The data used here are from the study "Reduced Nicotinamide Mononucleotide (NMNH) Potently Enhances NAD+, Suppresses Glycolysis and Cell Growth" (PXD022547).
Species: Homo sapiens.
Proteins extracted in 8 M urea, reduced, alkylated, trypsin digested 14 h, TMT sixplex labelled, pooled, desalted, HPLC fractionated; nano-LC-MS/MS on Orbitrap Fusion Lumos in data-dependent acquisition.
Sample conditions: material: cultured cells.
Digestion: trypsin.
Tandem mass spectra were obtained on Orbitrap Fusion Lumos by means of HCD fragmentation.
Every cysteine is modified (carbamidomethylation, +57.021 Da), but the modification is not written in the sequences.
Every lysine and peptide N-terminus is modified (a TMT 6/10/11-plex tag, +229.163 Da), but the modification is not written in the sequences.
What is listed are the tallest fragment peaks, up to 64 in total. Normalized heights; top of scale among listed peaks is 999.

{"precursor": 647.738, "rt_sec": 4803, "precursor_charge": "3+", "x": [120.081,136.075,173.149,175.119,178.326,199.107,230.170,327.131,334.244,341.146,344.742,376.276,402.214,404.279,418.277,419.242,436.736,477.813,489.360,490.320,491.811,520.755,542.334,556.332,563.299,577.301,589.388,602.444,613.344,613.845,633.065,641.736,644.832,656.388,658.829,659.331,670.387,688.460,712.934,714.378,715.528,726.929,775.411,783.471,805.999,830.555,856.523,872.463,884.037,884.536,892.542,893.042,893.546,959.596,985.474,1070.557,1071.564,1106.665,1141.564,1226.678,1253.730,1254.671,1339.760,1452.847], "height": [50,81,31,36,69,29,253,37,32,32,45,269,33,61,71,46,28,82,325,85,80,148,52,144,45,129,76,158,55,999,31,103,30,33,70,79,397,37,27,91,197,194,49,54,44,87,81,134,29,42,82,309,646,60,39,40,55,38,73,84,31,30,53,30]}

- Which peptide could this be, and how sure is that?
  TKFFEDLILK
Reliability: 0.99

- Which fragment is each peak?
  y1 = 376.276, y2 = 489.360, y3 = 602.444, y4 = 715.528, y5 = 830.555, y6 = 959.596, y7 = 1106.665, y8 = 1253.730, y9^2 = 805.999, b2^2 = 344.742, b3^2 = 418.277, b4^2 = 491.811, b5^2 = 556.332, b6 = 1226.678, b6^2 = 613.845, b7 = 1339.760, b7^2 = 670.387, b8 = 1452.847, b8^2 = 726.929, b9^2 = 783.471, parent-H2O^3 = 641.736, immonium F = 120.081, tag ion = 230.170

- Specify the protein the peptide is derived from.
  ATPase family AAA domain-containing protein 2 (ATAD2, Q6PL18), residues 930 to 939.

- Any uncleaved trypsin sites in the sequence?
  Missed cleavage count: 1; located after K2.

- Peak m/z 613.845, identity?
  The peak at m/z 613.845 comes from b6^2, that is, the first 6 residues (TKFFED), charge 2+.